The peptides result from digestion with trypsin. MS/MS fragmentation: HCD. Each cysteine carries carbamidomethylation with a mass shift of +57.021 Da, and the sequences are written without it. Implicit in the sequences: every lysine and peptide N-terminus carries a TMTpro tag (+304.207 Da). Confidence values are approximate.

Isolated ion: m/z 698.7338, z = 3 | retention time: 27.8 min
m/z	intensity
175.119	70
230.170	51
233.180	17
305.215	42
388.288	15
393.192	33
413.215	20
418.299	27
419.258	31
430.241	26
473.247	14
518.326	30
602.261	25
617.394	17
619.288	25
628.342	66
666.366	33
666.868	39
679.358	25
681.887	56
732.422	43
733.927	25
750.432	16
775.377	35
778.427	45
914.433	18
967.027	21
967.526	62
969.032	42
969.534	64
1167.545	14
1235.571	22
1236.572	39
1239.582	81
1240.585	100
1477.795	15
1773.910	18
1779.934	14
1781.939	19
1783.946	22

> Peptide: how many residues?
It contains 14 residues.

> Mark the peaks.
175.119 y1 +R; 430.241 y4 +PSA; 628.342 y6 +PT; 681.887 y10^2+; 1477.795 y11 +D; 419.258 b1 +N; 518.326 b2 +V; 617.394 b3 +V; 732.422 b4 +D; 733.927 b8^2+; 413.215 y4-NH3; 305.215 tag ion

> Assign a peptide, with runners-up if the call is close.
1. NVVDSSQKPTPSAR - 99%

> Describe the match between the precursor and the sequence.
The calculated m/z comes out at 698.7315, for an error of +3.3 ppm.

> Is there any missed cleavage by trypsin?
Zero.

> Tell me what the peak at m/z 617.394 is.
Peak m/z 617.394 -> b3: the first 3 residues (NVV), charge 1+.